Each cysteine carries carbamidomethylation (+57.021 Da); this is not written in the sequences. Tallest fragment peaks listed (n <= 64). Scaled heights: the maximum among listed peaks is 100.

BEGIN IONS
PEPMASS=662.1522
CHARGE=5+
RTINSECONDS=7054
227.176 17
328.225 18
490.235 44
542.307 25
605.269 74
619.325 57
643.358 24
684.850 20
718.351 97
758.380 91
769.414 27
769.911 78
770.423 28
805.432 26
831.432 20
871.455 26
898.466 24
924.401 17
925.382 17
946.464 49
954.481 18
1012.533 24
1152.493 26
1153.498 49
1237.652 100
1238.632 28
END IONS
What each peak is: {"1012.533": "y9", "1237.652": "y11", "619.325": "y11++", "684.850": "y12++", "542.307": "b6", "643.358": "b7", "758.380": "b8", "871.455": "b9", "954.481": "b10-H2O", "328.225": "int(ITI)"}
Plausible peptides:
* ARGASVTDITILIVAADDGVMPQTIEAINHSK (0.60)
* something unlisted (0.40)
Precursor neutral mass: 3305.725 Da
Probably mixed in: AHWDLGEDLDILDWER (3+), giving y4 605.269, y5 718.351, y6 831.432, y7 946.464, b10 1152.493

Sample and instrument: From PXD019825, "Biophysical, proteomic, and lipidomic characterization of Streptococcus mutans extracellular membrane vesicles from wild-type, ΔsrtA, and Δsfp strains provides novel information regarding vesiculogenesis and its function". Source organism: Streptococcus mutans serotype C. The sample: material: cytoplasmic membrane; medium: Terleckyj defined medium; genotype: srtA deletion. Digest: trypsin. The instrument in this experiment was Q Exactive HF.